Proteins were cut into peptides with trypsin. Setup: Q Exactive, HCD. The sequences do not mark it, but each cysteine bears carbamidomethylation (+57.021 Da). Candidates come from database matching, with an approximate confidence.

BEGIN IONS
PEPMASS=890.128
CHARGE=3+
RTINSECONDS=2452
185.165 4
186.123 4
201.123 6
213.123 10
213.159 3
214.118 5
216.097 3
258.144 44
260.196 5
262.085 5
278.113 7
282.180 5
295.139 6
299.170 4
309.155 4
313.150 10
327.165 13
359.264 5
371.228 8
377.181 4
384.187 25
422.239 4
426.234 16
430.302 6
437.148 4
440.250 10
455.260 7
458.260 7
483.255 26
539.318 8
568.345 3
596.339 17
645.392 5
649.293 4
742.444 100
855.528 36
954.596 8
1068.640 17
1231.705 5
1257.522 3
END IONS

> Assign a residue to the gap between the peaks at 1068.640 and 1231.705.
Taking the difference yields 163.065, in agreement with tyrosine (Y), residue mass 163.063.

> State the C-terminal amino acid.
K (lysine).

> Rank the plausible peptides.
SAVLSVTCFEAGNTYNVIPSQAVIK
P(correct): 0.99

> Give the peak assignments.
| m/z | ion |
|---|---|
| 185.165 | internal-VL-CO |
| 186.123 | internal-NV-CO |
| 201.123 | internal-LS |
| 213.159 | internal-VL |
| 214.118 | internal-NV |
| 216.097 | internal-NT |
| 258.144 | b3 |
| 260.196 | y2 |
| 262.085 | internal-TC |
| 278.113 | internal-YN |
| 295.139 | internal-PSQ-H2O |
| 299.170 | internal-QAV |
| 313.150 | internal-PSQ |
| 359.264 | y3 |
| 371.228 | b4 |
| 377.181 | internal-YNV |
| 384.187 | internal-PSQA |
| 426.234 | internal-IPSQ |
| 430.302 | y4 |
| 437.148 | internal-CFE |
| 440.250 | b5-H2O |
| 458.260 | b5 |
| 483.255 | internal-PSQAV |
| 539.318 | b6-H2O |
| 596.339 | internal-PSQAVI |
| 645.392 | y6 |
| 742.444 | y7 |
| 855.528 | y8 |
| 954.596 | y9 |
| 1068.640 | y10 |
| 1231.705 | y11 |

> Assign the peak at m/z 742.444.
m/z 742.444, ion y7, the last 7 residues (PSQAVIK), charge 1+.

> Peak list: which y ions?
y2, y3, y4, y6, y7, y8, y9, y10 and y11.

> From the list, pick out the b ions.
b3, b4 and b5.